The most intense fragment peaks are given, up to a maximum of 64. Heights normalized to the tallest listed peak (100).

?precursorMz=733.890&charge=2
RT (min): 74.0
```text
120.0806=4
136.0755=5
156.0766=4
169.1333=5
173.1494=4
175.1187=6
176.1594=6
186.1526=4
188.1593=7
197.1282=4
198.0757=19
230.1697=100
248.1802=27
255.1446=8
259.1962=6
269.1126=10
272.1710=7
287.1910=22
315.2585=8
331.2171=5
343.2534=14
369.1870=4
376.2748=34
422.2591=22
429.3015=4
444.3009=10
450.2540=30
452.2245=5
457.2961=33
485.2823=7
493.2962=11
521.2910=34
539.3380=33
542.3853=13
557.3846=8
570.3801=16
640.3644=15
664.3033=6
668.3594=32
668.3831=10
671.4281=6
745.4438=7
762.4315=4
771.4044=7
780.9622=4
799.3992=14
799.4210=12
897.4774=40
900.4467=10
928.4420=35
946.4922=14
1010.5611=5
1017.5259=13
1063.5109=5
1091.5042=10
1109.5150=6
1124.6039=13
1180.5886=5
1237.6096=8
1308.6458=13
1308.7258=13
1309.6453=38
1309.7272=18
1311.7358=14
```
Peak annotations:
m/z 120.0806: imm. F
m/z 136.0755: imm. Y
m/z 230.1697: cleaved tag
m/z 259.1962: a1
m/z 287.1910: b1
m/z 376.2748: y1
m/z 422.2591: a2
m/z 450.2540: b2
m/z 493.2962: a3
m/z 521.2910: b3
m/z 539.3380: y2
m/z 640.3644: a4
m/z 668.3594: b4
m/z 668.3831: y3
m/z 771.4044: a5
m/z 799.3992: b5
m/z 799.4210: y4
m/z 900.4467: a6
m/z 928.4420: b6
m/z 946.4922: y5
m/z 1017.5259: y6
m/z 1063.5109: a7
m/z 1091.5042: b7
m/z 1180.5886: y7
Proposed sequence: (tmt)-GYAFMEYK(tmt) [almost certain, 99%]
PTMs: a TMT 6/10/11-plex tag on the N-terminus and a TMT 6/10/11-plex tag on K8
Calculated mass: 1465.7681 Da
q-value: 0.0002
Observed mass: 1465.765 Da

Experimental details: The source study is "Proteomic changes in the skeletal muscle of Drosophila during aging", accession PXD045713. Organism of origin: Drosophila melanogaster. Conditions of this sample: run type: fraction series; strain: w1118; material: thorax (skeletal muscle), male; mixed conditions: age 1 week and 8 weeks; fraction: 2. Enzyme used for proteolysis: trypsin. Instrument = Orbitrap Fusion; fragmentation = HCD.